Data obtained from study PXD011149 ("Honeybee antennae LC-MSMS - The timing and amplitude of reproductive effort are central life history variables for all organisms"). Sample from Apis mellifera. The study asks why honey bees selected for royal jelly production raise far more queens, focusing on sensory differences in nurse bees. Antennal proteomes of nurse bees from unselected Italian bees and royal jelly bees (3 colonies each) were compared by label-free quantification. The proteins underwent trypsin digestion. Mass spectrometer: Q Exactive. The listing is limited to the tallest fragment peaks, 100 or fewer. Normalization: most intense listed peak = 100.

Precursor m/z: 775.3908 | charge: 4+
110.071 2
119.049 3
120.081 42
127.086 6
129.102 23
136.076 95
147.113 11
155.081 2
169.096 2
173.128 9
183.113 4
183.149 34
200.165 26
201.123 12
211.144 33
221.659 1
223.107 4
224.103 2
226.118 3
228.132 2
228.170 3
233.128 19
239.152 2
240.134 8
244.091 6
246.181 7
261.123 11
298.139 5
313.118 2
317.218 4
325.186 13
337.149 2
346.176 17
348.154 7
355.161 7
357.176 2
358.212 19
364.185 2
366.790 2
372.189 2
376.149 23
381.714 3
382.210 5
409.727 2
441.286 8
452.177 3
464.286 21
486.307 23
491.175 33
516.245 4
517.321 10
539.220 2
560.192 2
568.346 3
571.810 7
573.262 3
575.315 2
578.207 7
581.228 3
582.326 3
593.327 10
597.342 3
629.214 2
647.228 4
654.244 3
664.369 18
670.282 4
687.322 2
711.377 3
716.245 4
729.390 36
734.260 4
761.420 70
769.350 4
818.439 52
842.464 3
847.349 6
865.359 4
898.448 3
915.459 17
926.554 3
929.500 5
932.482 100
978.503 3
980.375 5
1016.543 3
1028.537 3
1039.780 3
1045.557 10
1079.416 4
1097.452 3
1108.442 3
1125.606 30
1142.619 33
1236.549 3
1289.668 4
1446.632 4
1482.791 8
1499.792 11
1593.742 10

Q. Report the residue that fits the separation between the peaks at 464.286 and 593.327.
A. The residue mass of glutamate (E) is 129.043, which matches the gap of 129.041.

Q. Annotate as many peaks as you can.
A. 147.11 = y1; 246.18 = y2; 317.22 = y3; 464.29 = y4; 593.33 = y5; 664.37 = y6; 761.42 = y7; 818.44 = y8; 409.73 = y8++; 932.48 = y9; 1045.56 = y10; 1142.62 = y11; 571.81 = y11++; 1289.67 = y12; 201.12 = b2; 364.19 = b3; 129.10 = y1-H2O; 228.17 = y2-H2O; 575.32 = y5-H2O; 915.46 = y9-NH3; 1028.54 = y10-NH3; 1125.61 = y11-NH3; 1482.79 = y14-NH3; 183.11 = b2-H2O; 346.18 = b3-H2O; 1097.45 = b10-H2O; 173.13 = a2; 127.09 = int. GP-CO; 155.08 = int. GP; 169.10 = int. PA; 183.15 = int. PL-CO; 211.14 = int. PL; 226.12 = int. GPA; 228.13 = int. LN; 233.13 = int. YP-CO; 244.09 = int. DQ; 261.12 = int. YP; 298.14 = int. PAE; 325.19 = int. PLN; 348.15 = int. SYP; 355.16 = int. GPAE; 357.18 = int. IDQ; 358.21 = int. PLF; 372.19 = int. DQK; 376.15 = int. PYD; 382.21 = int. PLNG; 486.31 = int. KPLF; 491.18 = int. PYDD; 516.25 = int. PAEFA; 568.35 = int. PLFPL; 578.21 = int. PYDDS; 120.08 = imm(F); 136.08 = imm(Y)

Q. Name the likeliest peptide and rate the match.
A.
1) ISYPYDDSSSIDQKPLFPLNGPAEFAVK, probability 99%